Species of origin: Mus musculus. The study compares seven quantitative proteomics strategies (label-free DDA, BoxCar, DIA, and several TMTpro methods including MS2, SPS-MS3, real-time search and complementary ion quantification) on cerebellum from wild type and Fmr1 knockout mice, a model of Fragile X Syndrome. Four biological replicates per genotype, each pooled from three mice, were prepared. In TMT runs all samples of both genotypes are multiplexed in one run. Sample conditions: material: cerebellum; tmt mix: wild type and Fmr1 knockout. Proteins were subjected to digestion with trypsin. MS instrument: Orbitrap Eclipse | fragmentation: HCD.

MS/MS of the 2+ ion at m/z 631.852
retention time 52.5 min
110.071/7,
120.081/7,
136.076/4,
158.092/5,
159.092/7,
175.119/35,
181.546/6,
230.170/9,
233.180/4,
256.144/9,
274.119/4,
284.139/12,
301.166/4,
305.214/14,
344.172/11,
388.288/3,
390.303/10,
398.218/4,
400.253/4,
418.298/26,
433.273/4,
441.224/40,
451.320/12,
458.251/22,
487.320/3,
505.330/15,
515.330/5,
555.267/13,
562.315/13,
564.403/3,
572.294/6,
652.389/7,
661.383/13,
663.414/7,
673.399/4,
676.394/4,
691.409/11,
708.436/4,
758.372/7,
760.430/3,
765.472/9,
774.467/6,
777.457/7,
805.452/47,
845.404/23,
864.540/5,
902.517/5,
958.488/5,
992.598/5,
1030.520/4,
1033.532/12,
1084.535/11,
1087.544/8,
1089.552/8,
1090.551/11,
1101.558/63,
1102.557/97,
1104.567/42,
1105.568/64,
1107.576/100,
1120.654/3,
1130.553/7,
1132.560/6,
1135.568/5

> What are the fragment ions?
175.119 -> y1 +R, 458.251 -> y3 +PW, 572.294 -> y4 +N, 758.372 -> y5 +W, 845.404 -> y6 +S, 418.298 -> b1 +[TMTpro]-I, 505.330 -> b2 +S, 691.409 -> b3 +W, 805.452 -> b4 +N, 158.092 -> y1-17, 344.172 -> y2-17, 441.224 -> y3-17, 555.267 -> y4-17, 487.320 -> b2-18, 673.399 -> b3-18, 390.303 -> a1, 663.414 -> a3, 777.457 -> a4, 159.092 -> imm. W, 305.214 -> cleaved tag

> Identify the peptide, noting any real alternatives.
[TMTpro]-ISWNPWR
Probability correct: 99%

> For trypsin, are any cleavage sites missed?
No site was missed.

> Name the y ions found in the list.
y1, y3, y4, y5 and y6.